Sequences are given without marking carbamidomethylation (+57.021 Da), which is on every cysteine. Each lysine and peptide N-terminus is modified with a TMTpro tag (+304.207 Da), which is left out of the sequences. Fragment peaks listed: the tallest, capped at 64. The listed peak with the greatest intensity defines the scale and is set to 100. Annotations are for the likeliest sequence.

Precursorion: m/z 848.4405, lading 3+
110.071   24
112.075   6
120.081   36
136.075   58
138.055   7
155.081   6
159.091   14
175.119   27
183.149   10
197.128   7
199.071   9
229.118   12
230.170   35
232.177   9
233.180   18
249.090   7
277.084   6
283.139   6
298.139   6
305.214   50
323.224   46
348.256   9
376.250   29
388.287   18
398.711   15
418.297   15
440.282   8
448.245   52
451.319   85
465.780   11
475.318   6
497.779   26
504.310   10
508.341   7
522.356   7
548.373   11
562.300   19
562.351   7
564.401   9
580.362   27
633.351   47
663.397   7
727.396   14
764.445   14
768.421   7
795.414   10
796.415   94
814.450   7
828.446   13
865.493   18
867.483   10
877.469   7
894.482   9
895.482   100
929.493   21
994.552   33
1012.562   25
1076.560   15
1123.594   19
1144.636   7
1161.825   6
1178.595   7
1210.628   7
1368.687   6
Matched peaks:
- 895.482: b6+
- 796.415: b5+
- 451.319: y1+
- 136.075: Y immonium
- 305.214: intact tag
- 633.351: b4+
- 120.081: F immonium
- 994.552: b7+
- 376.250: b1+
- 580.362: y2+
- 1012.562: y6-CH4SO+
- 929.493: y5+
- 1123.594: b8+
- 865.493: y5-CH4SO+
- 1076.560: y6+
- 727.396: y3+
- 764.445: y4-CH4SO+
- 828.446: y4+
- 229.118: internal VE
- 867.483: a6+
- 504.310: b3+
- 348.256: a1+
- 562.351: y2-H2O+
- 768.421: a5+
- 249.090: internal TM(+15.99)
- 1210.628: b9+
- 663.397: y3-CH4SO+
- 877.469: b6-H2O+
- 1368.687: b11+
- 277.084: internal M(+15.99)E
Proposed sequence: AGAEYVVESTGVFTTM(+15.99)EK (confidence 0.99)
Chemical formula: C100[13C]14H181N21[15N]4O37S
Theoretical neutral mass: 2542.3122 Da
Intensity explained: 62%
Bonds covered: 15 of 17
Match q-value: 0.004
Protein: Glyceraldehyde-3-phosphate dehydrogenase (GAPDH, P04406)
Protein positions: 90-107
Termini: one end was not made by the enzyme
Order taken from the database: G2-A3, T10-G11

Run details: Sample from Homo sapiens. Digested with trypsin. MS/MS on Orbitrap Exploris 480, fragmentation by HCD.